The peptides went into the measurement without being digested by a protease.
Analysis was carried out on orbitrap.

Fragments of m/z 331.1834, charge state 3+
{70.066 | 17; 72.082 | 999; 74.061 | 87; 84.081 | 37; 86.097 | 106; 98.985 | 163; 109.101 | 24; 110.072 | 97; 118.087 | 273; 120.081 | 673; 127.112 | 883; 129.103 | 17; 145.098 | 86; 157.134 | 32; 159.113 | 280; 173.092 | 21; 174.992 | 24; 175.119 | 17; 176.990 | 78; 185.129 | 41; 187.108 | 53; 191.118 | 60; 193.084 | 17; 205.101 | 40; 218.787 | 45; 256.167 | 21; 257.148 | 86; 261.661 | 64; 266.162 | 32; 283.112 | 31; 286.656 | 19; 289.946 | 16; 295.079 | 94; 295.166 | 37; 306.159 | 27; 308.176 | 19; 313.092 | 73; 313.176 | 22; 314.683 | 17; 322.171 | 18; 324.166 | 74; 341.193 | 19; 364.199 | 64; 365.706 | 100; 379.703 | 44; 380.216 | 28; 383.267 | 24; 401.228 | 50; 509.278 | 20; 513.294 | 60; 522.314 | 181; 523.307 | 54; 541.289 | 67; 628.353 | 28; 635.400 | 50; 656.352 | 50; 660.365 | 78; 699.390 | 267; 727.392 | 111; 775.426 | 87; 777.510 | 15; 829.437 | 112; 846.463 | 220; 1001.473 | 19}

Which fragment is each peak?
V immonium = 72.082 | F immonium = 120.081 | a2 = 159.113 | y1 = 118.087 | a7 = 699.390 | b7 = 727.392 | H immonium = 110.072 | b3 = 324.166 | b7^2+ = 364.199 | b2 = 187.108 | b6 = 656.352 | K-17 immonium = 84.081 | int. HK = 266.162 | b3-18 = 306.159 | b5 = 509.278

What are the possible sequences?
SVHKGFAFV
Chance of being right: 0.95